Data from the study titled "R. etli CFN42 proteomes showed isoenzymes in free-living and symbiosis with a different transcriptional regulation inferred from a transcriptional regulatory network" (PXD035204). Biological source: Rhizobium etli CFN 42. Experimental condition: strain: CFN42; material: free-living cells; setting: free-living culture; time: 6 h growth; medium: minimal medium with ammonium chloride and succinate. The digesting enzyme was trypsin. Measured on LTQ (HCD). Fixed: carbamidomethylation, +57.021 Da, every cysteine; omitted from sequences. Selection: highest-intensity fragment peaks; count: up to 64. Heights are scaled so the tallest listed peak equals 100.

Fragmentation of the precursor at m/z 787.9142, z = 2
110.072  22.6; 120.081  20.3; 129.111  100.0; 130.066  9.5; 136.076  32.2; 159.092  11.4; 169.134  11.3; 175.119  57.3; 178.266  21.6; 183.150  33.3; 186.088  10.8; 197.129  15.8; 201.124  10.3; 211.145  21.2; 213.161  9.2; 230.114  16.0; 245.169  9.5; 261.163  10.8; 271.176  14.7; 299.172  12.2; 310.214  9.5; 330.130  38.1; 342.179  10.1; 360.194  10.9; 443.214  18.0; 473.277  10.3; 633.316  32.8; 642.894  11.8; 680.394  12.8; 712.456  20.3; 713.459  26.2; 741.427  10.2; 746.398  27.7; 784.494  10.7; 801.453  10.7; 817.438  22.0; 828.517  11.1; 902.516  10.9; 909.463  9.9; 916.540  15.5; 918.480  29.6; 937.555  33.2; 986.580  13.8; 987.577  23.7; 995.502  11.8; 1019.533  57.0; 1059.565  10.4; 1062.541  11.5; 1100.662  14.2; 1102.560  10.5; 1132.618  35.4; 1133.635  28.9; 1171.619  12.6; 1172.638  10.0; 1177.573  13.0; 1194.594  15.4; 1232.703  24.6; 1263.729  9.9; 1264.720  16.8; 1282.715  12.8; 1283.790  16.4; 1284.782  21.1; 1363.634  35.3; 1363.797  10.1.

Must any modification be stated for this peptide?
No, nothing to report.

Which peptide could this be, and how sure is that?
* DDVLLTTALGQCIR [99%]

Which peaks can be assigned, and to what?
y1 (175.119), y2-NH3 (271.176), internal LGQ (299.172), b3 (330.130), b4 (443.214), y5 (633.316), y6 (746.398), y7 (817.438), y8 (918.480), y9 (1019.533), y10 (1132.618)